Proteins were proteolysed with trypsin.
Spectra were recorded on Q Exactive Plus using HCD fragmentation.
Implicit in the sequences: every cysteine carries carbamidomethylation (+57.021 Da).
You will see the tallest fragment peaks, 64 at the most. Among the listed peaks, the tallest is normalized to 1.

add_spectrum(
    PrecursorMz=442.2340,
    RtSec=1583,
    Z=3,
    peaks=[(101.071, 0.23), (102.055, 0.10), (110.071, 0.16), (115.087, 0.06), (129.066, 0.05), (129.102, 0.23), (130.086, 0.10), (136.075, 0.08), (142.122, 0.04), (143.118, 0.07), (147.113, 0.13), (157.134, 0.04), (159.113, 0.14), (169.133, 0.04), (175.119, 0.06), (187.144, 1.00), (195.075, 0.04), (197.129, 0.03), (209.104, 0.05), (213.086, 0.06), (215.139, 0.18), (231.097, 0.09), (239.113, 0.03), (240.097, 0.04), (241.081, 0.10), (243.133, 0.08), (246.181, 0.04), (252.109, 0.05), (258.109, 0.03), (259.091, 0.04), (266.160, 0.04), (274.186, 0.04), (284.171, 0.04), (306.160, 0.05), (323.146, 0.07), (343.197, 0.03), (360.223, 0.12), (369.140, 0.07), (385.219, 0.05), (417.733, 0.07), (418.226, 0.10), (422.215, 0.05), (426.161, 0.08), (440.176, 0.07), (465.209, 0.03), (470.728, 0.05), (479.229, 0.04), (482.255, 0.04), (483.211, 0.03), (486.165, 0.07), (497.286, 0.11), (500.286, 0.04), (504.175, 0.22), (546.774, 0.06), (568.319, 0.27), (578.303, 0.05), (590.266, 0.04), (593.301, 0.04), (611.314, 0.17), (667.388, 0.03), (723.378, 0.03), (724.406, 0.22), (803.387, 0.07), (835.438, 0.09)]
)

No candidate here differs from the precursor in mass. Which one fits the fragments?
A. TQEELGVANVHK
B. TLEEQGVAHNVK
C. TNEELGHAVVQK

TLEEQGVAHNVK, labeled B.

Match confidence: near certain
Annotated peaks:
| m/z | ion |
|---|---|
| 101.071 | Imm-Q |
| 102.055 | Imm-E |
| 110.071 | Imm-H |
| 129.102 | y1-H2O |
| 130.086 | y1-NH3 |
| 147.113 | y1 |
| 187.144 | a2 |
| 197.129 | b2-H2O |
| 209.104 | internal-AH |
| 215.139 | b2 |
| 231.097 | internal-EE-CO |
| 240.097 | internal-EQ-H2O |
| 241.081 | internal-EE-H2O |
| 243.133 | internal-LE |
| 246.181 | y2 |
| 252.109 | internal-HN |
| 258.109 | internal-EQ |
| 259.091 | internal-EE |
| 323.146 | internal-AHN |
| 343.197 | y3-NH3 |
| 360.223 | y3 |
| 418.226 | y8-NH3++ |
| 422.215 | internal-VAHN |
| 482.255 | y9-H2O++ |
| 497.286 | y4 |
| 546.774 | y10-H2O++ |
| 568.319 | y5 |
| 667.388 | y6 |
| 724.406 | y7 |
| 835.438 | y8-NH3 |